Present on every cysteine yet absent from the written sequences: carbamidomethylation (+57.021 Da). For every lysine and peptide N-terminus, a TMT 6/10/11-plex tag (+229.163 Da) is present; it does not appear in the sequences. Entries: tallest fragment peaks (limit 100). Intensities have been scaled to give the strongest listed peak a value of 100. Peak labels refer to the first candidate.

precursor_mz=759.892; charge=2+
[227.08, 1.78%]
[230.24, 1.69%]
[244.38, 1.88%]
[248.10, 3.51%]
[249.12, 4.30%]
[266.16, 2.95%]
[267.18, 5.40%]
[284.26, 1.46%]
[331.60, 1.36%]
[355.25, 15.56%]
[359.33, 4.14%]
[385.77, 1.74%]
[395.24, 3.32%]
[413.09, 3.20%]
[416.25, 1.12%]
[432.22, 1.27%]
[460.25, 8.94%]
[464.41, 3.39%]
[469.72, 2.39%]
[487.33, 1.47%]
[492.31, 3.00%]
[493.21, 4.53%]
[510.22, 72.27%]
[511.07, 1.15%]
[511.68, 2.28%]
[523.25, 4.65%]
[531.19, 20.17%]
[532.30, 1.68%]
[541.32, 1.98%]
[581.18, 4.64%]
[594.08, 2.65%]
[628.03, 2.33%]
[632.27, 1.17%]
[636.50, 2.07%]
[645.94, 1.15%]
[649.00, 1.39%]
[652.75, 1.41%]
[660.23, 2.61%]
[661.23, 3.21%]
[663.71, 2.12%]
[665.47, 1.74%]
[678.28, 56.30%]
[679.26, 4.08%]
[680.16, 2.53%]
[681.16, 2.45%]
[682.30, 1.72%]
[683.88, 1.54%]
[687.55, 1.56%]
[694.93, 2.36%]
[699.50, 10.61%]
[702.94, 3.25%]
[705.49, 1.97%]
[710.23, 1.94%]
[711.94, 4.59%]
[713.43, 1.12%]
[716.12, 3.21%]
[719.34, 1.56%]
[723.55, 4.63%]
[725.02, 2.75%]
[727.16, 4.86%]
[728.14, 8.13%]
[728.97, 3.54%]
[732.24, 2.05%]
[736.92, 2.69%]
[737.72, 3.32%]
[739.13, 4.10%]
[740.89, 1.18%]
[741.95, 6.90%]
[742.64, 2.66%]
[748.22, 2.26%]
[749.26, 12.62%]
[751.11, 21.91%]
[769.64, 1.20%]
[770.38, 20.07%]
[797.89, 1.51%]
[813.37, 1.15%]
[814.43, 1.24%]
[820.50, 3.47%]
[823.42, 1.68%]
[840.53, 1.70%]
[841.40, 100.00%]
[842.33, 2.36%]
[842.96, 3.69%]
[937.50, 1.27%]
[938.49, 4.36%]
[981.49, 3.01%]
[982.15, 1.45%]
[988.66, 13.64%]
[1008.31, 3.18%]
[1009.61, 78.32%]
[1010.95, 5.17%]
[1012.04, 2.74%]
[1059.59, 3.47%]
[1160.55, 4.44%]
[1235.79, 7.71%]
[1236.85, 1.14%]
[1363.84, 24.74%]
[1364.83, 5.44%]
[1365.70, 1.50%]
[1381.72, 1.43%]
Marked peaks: 413.09 = y3 +EQH, 510.22 = y4 +P, 581.18 = y5 +A, 678.28 = y6 +P, 749.26 = y7 +A, 820.50 = y8 +A, 988.66 = y10 +PA, 1059.59 = y11 +A, 1160.55 = y12 +T, 359.33 = b1 +E, 460.25 = b2 +T, 531.19 = b3 +A, 699.50 = b5 +PA, 770.38 = b6 +A, 841.40 = b7 +A, 938.49 = b8 +P, 1009.61 = b9 +A, 1235.79 = b11 +PE, 1363.84 = b12 +Q, 266.16 = y2-H2O, 267.18 = y2-NH3, 395.24 = y3-H2O, 492.31 = y4-H2O, 493.21 = y4-NH3, 660.23 = y6-H2O, 661.23 = y6-NH3, 732.24 = y7-NH3, 751.11 = parent-H2O^2, 511.07 = y4 13C, 532.30 = b3 13C, 679.26 = y6 13C, 842.33 = b7 13C, 1236.85 = b11 13C, 1364.83 = b12 13C
Sequences that fit:
1) ETAPAAAPAPEQH - 99%
Modifications: only the fixed ones
Formula: C63[13C]4H104N17[15N]O22
Bonds covered: 11 of 12
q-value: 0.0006
Taxon: Paratrimastix pyriformis
Measured neutral mass: 1517.769 Da

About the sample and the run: The sample was obtained from Paratrimastix pyriformis. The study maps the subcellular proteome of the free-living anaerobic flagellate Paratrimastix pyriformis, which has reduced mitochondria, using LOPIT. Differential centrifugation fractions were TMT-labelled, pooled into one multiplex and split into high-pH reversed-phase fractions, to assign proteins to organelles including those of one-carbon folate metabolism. Sample details: material: cells; tmt channels: differential centrifugation subcellular fractions (LOPIT). The proteins had been digested by trypsin. Instrument: Orbitrap Fusion; fragmentation: CID. Fragment m/z values are accurate only to about 0.5.